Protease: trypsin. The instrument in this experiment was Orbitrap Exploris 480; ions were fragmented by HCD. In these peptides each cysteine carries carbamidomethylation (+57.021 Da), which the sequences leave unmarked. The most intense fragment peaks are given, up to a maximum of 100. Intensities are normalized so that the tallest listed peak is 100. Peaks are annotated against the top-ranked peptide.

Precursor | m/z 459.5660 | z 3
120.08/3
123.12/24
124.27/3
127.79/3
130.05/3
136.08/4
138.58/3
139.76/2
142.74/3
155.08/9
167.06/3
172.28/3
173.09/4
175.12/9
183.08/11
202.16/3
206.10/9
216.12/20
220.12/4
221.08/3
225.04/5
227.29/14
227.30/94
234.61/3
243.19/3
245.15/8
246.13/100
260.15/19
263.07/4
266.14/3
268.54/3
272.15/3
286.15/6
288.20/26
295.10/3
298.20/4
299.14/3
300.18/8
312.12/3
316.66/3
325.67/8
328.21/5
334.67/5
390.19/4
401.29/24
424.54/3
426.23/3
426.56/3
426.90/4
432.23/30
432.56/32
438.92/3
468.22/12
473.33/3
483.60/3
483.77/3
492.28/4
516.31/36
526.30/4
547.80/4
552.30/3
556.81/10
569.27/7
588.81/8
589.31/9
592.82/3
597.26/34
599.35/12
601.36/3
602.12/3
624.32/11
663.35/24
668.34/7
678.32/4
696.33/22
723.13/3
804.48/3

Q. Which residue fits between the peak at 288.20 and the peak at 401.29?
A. The gap amounts to 113.09; the matching residue is leucine or isoleucine (L/I) at residue mass 113.08.

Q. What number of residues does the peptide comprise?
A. Its length is 11 residues.

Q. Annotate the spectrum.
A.
173.09 → a2+
175.12 → y1+
183.08 → b2-H2O+
234.61 → b4-H2O++
288.20 → y2+
299.14 → b5-H2O++
312.12 → b3-H2O+
401.29 → y3+
468.22 → b4-H2O+
516.31 → y4+
556.81 → y9-CH4SO++
588.81 → y9++
589.31 → y9++ M+1
597.26 → b5-H2O+
599.35 → y5-CH4SO+
624.32 → y10++
663.35 → y5+
696.33 → b6-H2O+

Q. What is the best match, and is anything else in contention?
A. EAEREVM(+15.99)DLLR, probability 99%

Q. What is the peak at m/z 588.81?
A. mz=588.81; ion=y9++; description=the last 9 residues (EREVMDLLR), charge 2+

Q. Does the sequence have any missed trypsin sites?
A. Yes, 1; the enzyme did not cut after R4.

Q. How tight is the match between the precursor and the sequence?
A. Against the calculated m/z of 459.5661, the error is -0.3 ppm.

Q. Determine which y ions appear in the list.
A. y1, y2, y3, y4, y5, y9 and y10.